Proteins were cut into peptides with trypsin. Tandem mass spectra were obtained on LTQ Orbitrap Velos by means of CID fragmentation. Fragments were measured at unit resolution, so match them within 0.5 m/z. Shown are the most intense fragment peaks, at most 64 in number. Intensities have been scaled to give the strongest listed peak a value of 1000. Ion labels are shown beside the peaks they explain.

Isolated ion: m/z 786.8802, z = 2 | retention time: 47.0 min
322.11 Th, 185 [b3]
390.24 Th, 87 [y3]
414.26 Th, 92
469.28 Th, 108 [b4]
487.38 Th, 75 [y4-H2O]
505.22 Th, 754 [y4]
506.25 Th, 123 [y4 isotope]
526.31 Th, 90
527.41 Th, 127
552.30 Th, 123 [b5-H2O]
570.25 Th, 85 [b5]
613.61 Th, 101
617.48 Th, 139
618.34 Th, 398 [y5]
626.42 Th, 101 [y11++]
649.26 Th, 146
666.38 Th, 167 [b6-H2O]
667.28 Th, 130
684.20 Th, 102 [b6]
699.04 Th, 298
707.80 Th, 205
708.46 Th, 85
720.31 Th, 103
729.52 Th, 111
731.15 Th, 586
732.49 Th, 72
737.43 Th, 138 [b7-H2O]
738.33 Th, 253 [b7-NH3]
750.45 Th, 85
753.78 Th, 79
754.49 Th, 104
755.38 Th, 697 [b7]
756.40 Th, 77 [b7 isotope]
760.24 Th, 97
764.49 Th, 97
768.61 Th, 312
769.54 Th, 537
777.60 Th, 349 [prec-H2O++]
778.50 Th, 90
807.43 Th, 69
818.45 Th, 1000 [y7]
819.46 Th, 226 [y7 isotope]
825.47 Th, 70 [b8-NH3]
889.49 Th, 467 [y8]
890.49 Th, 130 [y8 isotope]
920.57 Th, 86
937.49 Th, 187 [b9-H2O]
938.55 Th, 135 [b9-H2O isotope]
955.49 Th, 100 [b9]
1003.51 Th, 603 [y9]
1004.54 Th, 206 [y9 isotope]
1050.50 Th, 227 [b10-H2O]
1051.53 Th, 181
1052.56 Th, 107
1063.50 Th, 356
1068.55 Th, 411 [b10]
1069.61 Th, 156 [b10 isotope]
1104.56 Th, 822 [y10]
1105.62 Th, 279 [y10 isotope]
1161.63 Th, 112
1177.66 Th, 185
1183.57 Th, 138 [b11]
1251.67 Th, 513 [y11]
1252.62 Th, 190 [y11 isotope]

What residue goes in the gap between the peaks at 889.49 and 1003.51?
Observed 114.02, residue mass 114.04, matched to asparagine (N).

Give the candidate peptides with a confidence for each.
TGYFTNASLIDENK
Match confidence: 0.99

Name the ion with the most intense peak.
Peak m/z 818.45 -> y7: the last 7 residues (SLIDENK), charge 1+.

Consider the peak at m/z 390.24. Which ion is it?
What appears at m/z 390.24 is y3, namely the last 3 residues (ENK), charge 1+.

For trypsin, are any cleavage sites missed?
Zero missed sites.

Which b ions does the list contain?
b3, b4, b5, b6, b7, b9, b10 and b11.